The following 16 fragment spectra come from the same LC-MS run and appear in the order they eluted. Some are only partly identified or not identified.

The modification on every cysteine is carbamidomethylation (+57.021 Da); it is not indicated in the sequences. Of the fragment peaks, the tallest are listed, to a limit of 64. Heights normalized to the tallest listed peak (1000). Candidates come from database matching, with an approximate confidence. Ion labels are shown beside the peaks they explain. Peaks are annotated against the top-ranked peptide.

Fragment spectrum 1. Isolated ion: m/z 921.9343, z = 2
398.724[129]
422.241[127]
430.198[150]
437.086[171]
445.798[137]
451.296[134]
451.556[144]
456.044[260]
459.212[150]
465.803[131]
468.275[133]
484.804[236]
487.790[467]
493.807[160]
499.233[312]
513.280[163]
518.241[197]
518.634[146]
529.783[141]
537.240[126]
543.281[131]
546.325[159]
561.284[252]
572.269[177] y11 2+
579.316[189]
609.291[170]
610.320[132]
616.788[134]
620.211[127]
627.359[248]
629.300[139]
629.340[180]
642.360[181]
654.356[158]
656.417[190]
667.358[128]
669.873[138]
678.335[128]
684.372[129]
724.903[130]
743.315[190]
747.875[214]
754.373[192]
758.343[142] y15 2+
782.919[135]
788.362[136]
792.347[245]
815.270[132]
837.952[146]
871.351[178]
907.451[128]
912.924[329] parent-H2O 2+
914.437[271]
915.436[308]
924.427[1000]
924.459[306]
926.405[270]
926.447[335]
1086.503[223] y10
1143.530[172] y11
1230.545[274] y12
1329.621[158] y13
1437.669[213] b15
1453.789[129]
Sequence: IVDDAVSGGGNHESVCVK
Conf.: 90%
PTMs: only the fixed ones; Calculated mass: 1841.8578 Da; Share of listed intensity explained: 13%

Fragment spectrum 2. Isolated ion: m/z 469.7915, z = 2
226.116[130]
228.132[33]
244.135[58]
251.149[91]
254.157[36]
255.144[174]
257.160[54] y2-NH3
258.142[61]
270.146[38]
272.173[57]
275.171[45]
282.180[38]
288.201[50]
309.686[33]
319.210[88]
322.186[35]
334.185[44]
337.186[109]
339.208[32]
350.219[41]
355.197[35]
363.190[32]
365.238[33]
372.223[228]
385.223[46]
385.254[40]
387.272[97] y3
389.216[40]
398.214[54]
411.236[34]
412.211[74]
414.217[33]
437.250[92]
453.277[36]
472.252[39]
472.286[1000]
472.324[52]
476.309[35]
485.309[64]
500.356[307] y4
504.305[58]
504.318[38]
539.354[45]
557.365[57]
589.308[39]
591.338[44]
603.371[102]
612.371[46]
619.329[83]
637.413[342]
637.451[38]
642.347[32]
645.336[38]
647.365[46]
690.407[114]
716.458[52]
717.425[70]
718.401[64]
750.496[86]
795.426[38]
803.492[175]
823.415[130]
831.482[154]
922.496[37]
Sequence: HSLTLLVR
Conf.: 90%
PTMs: none; Calculated mass: 937.5709 Da; Share of listed intensity explained: 8%

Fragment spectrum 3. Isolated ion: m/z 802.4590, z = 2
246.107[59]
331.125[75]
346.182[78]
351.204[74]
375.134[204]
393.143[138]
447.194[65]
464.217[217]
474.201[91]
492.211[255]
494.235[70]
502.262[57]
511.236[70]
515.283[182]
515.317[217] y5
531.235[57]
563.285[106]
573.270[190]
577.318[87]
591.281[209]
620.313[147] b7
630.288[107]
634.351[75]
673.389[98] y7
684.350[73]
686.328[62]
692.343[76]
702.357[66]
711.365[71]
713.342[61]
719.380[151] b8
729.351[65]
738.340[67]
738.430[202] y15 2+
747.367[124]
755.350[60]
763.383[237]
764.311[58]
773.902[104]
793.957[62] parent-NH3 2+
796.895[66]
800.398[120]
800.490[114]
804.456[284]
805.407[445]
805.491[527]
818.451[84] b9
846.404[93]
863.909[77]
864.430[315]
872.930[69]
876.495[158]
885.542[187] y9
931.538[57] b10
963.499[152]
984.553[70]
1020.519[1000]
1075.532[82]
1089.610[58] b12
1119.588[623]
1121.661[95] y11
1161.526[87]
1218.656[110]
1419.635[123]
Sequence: GAPVSAHVVIGTPGTLK
Conf.: 90%
PTMs: none; Calculated mass: 1602.9093 Da; Share of listed intensity explained: 14%

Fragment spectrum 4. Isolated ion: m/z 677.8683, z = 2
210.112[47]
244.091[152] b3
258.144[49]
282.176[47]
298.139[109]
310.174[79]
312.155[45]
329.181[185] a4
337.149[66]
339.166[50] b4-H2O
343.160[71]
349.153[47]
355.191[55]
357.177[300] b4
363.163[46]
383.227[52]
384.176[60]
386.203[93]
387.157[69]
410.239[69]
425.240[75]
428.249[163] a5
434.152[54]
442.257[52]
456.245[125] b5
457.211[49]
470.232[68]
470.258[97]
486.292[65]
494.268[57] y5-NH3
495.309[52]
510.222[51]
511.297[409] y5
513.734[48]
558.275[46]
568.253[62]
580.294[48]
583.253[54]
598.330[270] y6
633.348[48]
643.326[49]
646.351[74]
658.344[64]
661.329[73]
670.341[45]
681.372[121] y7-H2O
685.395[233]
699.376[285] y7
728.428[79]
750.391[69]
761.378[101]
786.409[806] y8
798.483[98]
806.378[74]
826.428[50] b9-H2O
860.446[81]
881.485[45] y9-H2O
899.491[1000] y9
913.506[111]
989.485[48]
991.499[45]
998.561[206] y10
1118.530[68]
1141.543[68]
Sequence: GADLVLSTSPPAAR
Conf.: 99%
PTMs: none; Calculated mass: 1353.7252 Da; Share of listed intensity explained: 56%

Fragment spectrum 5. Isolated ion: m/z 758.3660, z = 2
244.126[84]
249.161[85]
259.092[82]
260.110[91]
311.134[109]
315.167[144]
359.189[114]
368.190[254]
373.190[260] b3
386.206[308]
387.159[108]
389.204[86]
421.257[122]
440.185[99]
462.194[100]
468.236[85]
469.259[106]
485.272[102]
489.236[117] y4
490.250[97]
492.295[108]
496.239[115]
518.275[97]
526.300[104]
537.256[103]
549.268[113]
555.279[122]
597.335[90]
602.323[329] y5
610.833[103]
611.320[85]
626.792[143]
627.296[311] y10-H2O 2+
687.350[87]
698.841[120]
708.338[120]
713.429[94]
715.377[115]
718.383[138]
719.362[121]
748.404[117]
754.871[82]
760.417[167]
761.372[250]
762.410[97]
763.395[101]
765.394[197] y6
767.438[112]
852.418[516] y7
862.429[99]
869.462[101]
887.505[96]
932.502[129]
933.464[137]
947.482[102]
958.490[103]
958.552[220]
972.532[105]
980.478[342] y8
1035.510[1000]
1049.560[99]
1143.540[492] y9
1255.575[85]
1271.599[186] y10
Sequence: IMQYQSYIEQGR
Conf.: 99%
PTMs: none; Calculated mass: 1514.7188 Da; Share of listed intensity explained: 27%

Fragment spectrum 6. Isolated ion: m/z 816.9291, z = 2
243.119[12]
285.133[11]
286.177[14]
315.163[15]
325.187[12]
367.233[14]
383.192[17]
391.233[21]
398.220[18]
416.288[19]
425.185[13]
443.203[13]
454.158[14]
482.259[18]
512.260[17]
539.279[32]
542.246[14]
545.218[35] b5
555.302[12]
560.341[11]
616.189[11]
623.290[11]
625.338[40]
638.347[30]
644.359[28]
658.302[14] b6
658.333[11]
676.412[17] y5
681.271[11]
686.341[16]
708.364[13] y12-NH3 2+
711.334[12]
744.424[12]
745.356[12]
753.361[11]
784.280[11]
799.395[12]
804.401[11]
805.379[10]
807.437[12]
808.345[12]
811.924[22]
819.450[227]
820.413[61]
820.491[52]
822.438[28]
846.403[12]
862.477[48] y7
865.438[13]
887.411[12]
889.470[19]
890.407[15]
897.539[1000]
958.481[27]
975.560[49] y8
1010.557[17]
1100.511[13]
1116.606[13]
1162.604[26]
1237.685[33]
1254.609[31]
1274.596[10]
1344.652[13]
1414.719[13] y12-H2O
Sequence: SIDNDILGEYPIKR
Conf.: 90%
PTMs: none; Calculated mass: 1631.8519 Da; Share of listed intensity explained: 8%

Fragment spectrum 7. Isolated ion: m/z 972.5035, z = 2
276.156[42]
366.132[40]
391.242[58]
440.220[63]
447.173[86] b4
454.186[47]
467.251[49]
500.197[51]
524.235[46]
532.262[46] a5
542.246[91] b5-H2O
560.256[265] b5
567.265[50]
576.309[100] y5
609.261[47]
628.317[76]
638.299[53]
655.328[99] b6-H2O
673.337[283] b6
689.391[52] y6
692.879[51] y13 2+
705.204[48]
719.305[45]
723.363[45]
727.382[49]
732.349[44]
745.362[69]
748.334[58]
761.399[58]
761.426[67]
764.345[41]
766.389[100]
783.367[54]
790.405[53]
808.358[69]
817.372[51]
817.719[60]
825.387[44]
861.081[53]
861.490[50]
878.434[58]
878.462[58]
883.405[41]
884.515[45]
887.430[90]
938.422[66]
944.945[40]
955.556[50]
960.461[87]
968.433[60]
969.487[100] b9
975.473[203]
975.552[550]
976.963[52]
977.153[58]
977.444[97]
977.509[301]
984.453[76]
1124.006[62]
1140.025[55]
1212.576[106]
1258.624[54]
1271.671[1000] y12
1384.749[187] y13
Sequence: ESTEILPQATNAIVTSNR
Conf.: 90%
PTMs: none; Calculated mass: 1942.9960 Da; Share of listed intensity explained: 38%

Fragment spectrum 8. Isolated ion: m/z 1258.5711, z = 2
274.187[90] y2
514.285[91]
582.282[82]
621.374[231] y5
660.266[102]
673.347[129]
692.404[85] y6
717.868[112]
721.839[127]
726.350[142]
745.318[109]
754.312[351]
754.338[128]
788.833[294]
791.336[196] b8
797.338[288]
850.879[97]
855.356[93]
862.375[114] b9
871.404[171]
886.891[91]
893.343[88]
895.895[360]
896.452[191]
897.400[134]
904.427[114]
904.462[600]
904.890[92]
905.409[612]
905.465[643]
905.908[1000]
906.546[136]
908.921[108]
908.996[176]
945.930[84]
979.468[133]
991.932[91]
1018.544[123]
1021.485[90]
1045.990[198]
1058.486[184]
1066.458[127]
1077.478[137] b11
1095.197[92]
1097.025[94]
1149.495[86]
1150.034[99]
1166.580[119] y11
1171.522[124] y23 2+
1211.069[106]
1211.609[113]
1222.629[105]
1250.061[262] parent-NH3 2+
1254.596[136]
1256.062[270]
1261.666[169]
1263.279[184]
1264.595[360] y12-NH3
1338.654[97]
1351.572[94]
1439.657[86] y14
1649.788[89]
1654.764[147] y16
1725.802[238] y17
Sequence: SSSEIESAATNASDSNESGASFLVR
Conf.: 90%
PTMs: none; Calculated mass: 2515.1310 Da; Share of listed intensity explained: 19%

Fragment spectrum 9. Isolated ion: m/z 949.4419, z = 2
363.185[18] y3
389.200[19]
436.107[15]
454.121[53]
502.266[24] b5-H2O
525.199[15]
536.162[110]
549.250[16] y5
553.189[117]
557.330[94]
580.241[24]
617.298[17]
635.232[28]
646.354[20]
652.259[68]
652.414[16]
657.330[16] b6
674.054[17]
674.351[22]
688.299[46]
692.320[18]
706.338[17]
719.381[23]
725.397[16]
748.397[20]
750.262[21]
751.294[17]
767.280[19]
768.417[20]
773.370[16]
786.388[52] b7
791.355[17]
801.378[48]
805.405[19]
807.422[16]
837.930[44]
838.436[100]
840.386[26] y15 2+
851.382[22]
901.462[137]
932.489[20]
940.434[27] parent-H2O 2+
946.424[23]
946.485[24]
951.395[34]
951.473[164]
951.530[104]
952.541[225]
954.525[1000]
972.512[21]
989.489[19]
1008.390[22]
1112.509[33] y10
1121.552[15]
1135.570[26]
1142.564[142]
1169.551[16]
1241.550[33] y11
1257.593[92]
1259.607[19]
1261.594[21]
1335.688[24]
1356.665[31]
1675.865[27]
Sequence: AFTSLHELESAYADSEK
Conf.: 90%
PTMs: none; Calculated mass: 1896.8741 Da; Share of listed intensity explained: 7%

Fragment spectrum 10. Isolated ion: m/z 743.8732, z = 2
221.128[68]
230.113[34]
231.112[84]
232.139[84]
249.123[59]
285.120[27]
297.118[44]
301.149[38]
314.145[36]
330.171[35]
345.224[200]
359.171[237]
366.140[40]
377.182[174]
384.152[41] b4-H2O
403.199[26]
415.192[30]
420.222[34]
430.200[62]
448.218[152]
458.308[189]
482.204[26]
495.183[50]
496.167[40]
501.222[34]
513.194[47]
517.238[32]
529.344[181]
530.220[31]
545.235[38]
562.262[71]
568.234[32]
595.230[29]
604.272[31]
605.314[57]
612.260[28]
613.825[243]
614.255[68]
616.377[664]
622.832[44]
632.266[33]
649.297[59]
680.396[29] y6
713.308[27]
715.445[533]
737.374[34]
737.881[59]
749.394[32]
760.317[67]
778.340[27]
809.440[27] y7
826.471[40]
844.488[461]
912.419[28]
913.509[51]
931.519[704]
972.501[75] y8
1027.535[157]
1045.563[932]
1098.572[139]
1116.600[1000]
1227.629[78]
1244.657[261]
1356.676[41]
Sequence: GQSELYESIVAYK
Conf.: 90%
PTMs: none; Calculated mass: 1485.7351 Da; Share of listed intensity explained: 2%

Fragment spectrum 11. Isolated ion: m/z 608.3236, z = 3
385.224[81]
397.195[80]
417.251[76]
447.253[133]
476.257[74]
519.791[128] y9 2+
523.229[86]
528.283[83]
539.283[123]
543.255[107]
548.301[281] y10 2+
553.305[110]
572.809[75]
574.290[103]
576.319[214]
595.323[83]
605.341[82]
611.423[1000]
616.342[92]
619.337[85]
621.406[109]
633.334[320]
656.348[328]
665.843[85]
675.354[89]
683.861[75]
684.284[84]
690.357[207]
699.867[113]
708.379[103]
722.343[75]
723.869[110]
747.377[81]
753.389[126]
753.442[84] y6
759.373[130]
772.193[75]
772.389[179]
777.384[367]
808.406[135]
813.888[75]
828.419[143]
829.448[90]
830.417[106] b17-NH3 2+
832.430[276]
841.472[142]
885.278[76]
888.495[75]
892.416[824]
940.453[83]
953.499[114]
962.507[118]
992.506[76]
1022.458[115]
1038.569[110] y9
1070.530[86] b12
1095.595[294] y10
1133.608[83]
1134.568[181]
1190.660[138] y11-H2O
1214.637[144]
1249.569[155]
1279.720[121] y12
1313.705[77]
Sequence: MGNAGIAIGPSTWHALVK
Conf.: 60%

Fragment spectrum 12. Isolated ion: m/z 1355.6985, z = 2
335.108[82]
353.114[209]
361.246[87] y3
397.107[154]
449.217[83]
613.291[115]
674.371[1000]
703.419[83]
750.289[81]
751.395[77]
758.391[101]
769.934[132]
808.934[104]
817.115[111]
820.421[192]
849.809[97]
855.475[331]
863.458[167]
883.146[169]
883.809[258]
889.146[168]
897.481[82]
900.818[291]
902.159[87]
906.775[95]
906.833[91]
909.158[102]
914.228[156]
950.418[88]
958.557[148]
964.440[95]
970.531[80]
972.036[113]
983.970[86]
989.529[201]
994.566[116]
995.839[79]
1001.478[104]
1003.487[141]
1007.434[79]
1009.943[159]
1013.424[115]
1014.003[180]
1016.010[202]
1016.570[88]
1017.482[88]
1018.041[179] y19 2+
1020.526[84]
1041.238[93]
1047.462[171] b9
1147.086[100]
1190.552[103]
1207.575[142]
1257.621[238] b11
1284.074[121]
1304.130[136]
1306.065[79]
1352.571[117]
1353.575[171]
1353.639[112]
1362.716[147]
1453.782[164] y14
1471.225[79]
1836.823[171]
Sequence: SDFIVNENQPLPDPVLASSTPQTIK
Conf.: 60%

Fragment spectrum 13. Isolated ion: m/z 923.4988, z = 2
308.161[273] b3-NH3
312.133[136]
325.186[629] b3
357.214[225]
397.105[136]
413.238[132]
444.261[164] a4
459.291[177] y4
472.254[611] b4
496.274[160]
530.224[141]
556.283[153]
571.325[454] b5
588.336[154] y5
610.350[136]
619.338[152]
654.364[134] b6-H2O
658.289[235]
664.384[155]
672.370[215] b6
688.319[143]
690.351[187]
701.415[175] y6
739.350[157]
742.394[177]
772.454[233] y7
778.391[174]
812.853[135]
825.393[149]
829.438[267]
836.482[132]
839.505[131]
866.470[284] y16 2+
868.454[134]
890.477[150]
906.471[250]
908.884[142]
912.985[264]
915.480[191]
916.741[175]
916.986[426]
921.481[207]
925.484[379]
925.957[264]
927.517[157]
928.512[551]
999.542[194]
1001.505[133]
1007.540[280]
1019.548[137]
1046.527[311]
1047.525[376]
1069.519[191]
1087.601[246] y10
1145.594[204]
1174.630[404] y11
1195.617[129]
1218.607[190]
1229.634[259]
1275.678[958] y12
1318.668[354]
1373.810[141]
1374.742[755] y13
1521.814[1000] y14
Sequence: NPIFVTSDSLALEALQK
Conf.: 85%
Close rivals: NPIFVTSDSLAIEALQK (10%)
These differ only by I and L, which have the same mass.
PTMs: none; Calculated mass: 1844.9884 Da; Share of listed intensity explained: 42%
Another precursor seems to contribute: AIDILTAM[Oxidation]AVPVELTDR/2 at m/z 922.49, with 413.238 = b4, 829.438 = y7, 928.512 = y8, 999.542 = y9, 1318.668 = y12

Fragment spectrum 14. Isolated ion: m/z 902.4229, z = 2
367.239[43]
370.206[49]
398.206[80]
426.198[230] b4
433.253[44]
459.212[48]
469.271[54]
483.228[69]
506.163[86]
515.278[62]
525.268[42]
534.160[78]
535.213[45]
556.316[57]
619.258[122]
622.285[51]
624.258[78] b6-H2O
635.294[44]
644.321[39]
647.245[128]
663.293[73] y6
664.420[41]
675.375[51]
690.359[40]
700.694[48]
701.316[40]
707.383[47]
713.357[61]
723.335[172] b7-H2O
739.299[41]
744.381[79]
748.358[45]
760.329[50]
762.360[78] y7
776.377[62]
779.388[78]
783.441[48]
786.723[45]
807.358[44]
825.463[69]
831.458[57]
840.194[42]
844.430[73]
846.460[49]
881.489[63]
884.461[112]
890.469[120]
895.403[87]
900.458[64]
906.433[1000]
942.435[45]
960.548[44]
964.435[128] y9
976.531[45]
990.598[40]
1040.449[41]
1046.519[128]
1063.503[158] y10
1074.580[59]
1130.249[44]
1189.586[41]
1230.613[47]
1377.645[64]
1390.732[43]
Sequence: [Gln->pyro-Glu]-QTNVESVVAMVDDNTAK
Conf.: 90%
PTMs: cyclisation to pyroglutamate on the N-terminus; Calculated mass: 1802.8356 Da; Share of listed intensity explained: 17%

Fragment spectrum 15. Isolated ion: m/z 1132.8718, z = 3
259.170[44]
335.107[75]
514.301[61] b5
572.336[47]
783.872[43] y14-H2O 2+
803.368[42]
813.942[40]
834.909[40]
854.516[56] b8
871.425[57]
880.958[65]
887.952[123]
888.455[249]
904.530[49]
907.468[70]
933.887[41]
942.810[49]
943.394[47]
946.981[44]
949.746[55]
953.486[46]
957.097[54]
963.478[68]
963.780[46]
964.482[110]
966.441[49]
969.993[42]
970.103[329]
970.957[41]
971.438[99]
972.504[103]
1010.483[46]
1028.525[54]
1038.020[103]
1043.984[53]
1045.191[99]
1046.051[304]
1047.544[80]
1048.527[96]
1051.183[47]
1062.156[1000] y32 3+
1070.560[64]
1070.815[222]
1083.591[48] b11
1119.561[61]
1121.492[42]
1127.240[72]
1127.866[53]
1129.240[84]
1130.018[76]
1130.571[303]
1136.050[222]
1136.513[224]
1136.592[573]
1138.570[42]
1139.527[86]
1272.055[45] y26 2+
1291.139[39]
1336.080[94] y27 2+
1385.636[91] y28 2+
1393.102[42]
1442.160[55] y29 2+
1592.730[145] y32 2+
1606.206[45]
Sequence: VIPGFLVQGGDPTGSGTGGDSIYGGVFADEFHSR
Conf.: 60%

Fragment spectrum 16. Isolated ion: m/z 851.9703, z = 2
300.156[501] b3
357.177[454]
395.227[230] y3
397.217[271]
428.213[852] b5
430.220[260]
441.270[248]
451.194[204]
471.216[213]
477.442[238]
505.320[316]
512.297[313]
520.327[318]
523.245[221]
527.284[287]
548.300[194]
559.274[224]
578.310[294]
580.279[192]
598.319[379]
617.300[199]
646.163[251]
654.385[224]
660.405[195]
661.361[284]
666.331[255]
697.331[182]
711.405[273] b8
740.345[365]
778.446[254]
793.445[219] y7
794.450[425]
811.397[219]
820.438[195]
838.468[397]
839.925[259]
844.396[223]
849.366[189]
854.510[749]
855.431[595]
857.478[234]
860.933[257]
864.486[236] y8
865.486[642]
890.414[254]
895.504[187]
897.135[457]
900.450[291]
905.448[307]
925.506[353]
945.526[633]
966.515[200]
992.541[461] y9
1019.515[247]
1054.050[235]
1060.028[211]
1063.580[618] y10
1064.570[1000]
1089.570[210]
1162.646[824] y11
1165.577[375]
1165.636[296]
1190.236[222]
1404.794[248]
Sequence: ALDAGIVAQAALDVFTK
Conf.: 99%
PTMs: none; Calculated mass: 1701.9301 Da; Share of listed intensity explained: 20%

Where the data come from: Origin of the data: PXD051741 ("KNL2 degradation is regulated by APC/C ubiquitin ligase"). The sample was prepared from Arabidopsis thaliana. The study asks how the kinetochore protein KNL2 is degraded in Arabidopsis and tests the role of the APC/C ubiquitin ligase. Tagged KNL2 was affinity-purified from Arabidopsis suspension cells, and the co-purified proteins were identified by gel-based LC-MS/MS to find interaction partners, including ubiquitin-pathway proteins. Conditions of this sample: extract: IgG bead affinity purification, in-gel tryptic digest. The protease used was trypsin. Acquisition instrument: maXis.